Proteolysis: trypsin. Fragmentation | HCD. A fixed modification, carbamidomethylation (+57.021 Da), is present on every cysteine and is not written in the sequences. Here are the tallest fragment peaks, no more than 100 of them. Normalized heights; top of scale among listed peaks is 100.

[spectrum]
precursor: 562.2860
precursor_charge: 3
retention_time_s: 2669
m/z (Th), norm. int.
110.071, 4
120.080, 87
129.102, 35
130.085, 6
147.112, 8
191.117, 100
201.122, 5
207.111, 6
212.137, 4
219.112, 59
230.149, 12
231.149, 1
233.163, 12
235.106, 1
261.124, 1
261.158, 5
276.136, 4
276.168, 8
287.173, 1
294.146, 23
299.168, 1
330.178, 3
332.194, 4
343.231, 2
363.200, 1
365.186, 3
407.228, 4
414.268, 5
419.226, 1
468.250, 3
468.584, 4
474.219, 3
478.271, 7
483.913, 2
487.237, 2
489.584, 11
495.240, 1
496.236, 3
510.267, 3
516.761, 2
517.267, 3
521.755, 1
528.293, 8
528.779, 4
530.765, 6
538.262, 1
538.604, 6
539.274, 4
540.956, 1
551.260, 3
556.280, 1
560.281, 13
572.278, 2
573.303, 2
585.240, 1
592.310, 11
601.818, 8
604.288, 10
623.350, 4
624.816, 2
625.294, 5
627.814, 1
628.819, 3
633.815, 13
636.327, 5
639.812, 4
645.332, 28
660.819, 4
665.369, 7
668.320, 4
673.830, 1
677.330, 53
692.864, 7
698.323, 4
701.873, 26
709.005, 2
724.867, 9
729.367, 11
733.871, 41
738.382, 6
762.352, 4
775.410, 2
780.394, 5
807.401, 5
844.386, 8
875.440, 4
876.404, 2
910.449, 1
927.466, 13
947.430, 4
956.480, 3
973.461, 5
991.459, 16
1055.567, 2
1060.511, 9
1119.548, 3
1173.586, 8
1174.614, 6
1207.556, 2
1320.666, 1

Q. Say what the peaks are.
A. 110.071 H immonium; 120.080 F immonium; 129.102 y1-H2O+; 130.085 y1-NH3+; 147.112 y1+; 191.117 a2+; 201.122 internal LS; 207.111 internal SF-CO; 219.112 b2+; 230.149 y2-CH4SO+; 233.163 internal FL-CO; 235.106 internal SF; 261.124 internal IM[+15.9949]; 261.158 internal FL; 276.136 y2-H2O+; 276.168 internal FK; 294.146 y2+; 299.168 internal NAI; 332.194 b3+; 343.231 y3-CH4SO+; 363.200 internal SFK; 365.186 y6++; 407.228 y3+; 414.268 y4-CH4SO+; 419.226 b4+; 478.271 y4+; 489.584 y12+++; 496.236 y8++; 510.267 internal SFKF; 538.262 b9-H2O++; 538.604 y13+++; 540.956 precursor-CH4SO+++; 556.280 precursor-H2O+++; 560.281 y9++; 592.310 y5+; 601.818 y10-CH4SO++; 604.288 b10++; 624.816 y10-H2O++; 625.294 y10-NH3++; 633.815 y10++; 639.812 b11++; 645.332 y11-CH4SO++; 665.369 y6-CH4SO+; 668.320 y11-H2O++; 677.330 y11++; 701.873 y12-CH4SO++; 724.867 y12-H2O++; 729.367 y6+; 733.871 y12++; 775.410 y13-CH4SO++; 780.394 y7-CH4SO+; 807.401 y13++; 844.386 y7+; 927.466 y8-CH4SO+; 956.480 b8+; 991.459 y8+; 1119.548 y9+

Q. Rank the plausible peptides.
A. AFLSFKFDHNAIM[+15.9949]K 0.99